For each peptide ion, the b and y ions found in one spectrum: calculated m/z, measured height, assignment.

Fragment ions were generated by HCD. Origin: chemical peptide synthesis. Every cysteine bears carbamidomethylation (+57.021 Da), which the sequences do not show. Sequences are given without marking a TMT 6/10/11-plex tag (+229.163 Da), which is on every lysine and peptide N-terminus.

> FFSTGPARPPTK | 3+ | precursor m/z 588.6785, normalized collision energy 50
287.692 100 y3^2+
336.218 60 y4^2+
376.276 559 y1
377.239 999 b1
477.323 470 y2
498.314 10 y7^2+
524.307 549 b2
526.824 10 y8^2+
574.376 939 y3
611.339 430 b3
671.429 699 y4
712.387 250 b4
769.408 519 b5
827.530 10 y5
866.461 30 b6
937.498 60 b7
995.620 20 y7
1052.641 40 y8
1153.689 20 y9
1240.721 20 y10
1387.790 20 y11
1388.752 20 b11

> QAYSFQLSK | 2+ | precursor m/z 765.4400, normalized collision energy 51
358.229 999 b1
376.276 110 y1
429.266 480 b2
463.308 130 y2
576.392 40 y3
592.329 240 b3
679.361 150 b4
704.450 10 y4
826.430 30 b5

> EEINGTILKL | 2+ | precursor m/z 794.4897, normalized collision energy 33
359.213 270 b1
488.255 440 b2
489.360 270 y2
601.339 270 b3
602.444 240 y3
615.387 20 y9^2+
715.382 170 b4
715.528 80 y4
728.942 999 b9^2+
816.576 70 y5
873.452 140 b6
873.597 140 y6
986.536 160 b7
987.640 230 y7
1099.620 130 b8
1100.724 130 y8
1229.767 110 y9

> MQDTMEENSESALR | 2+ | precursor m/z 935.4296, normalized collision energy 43
175.119 999 y1
288.203 90 y2
359.240 90 y3
361.211 529 b1
446.272 420 y4
489.269 220 b2
575.315 70 y5
604.296 729 b3
705.344 460 b4
776.390 230 y7
836.384 340 b5
905.432 170 y8
965.427 300 b6
1094.470 160 b7
1165.515 80 y10
1266.563 260 y11

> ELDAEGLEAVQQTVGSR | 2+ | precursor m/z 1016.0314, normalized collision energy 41
175.119 190 y1
262.151 40 y2
319.172 110 y3
359.213 729 b1
418.241 110 y4
472.297 210 b2
519.289 90 y5
587.324 999 b3
647.347 70 y6
658.361 200 b4
775.406 90 y7
787.404 250 b5
844.425 450 b6
874.474 80 y8
945.511 250 y9
957.509 180 b7
1074.554 100 y10
1086.552 260 b8
1157.589 260 b9
1187.638 60 y11
1244.659 290 y12
1256.657 110 b10
1373.702 100 y13
1444.739 440 y14
1559.766 100 y15
1672.850 70 y16

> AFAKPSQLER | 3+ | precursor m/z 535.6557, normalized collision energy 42
175.119 999 y1
301.207 290 b1
304.162 50 y2
417.246 50 y3
438.789 669 b4^2+
448.276 170 b2
487.315 20 b5^2+
519.313 170 b3
530.831 240 b6^2+
543.827 50 y7^2+
545.304 40 y4
579.346 80 y8^2+
594.861 410 b7^2+
632.336 40 y5
651.403 100 b8^2+
652.880 140 y9^2+
715.924 160 b9^2+
729.389 350 y6
876.571 10 b4
1086.647 20 y7

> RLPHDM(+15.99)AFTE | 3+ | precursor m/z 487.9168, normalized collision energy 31
148.060 420 y1
249.108 340 y2
367.237 20 b4^2+
386.271 10 b1
424.751 400 b5^2+
498.268 330 b6^2+
499.355 10 b2
533.787 999 b7^2+
607.321 689 b8^2+
657.845 160 b9^2+

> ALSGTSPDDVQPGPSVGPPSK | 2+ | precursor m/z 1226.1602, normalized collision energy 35
301.207 160 b1
376.276 100 y1
414.291 170 b2
463.308 20 y2
501.323 130 b3
558.345 80 b4
560.361 100 y3
576.335 20 y10^2+
657.413 609 y4
659.393 190 b5
714.435 879 y5
746.425 290 b6
813.503 140 y6
900.535 40 y7
958.504 210 b8
997.588 230 y8
1054.609 130 y9
1073.531 579 b9
1151.662 999 y10
1172.600 290 b10
1279.721 50 y11
1300.658 649 b11
1378.789 90 y12
1397.711 20 b12
1454.732 50 b13
1493.816 60 y13
1638.817 40 b15
1705.896 60 y15
1737.886 60 b16
1792.928 20 y16
1794.907 40 b17

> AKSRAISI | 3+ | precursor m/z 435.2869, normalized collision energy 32
132.102 548 y1
219.134 999 y2
301.207 774 b1
329.736 258 b2^2+
373.252 129 b3^2+
451.303 97 b4^2+
486.821 97 b5^2+
502.327 161 y7^2+
543.363 97 b6^2+
559.356 64 y5
586.879 129 b7^2+
646.388 64 y6

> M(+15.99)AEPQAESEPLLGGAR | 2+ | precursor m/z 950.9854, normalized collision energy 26
377.206 166 b1
577.285 833 b3
683.420 666 y7
899.495 333 y9
1218.551 333 b9
1324.686 999 y13
1524.765 166 y15

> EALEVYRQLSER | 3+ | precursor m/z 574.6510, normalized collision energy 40
175.119 799 y1
304.162 50 y2
359.213 260 b1
391.194 190 y3
394.722 30 y6^2+
430.250 460 b2
476.254 50 y7^2+
504.278 190 y4
525.788 300 y8^2+
543.334 529 b3
545.808 180 b7^2+
590.309 40 y9^2+
609.838 140 b8^2+
632.336 320 y5
646.852 50 y10^2+
666.380 90 b9^2+
672.377 999 b4
682.370 260 y11^2+
709.896 110 b10^2+
771.445 490 b5
774.417 200 b11^2+
1090.609 20 b7
1363.733 50 y11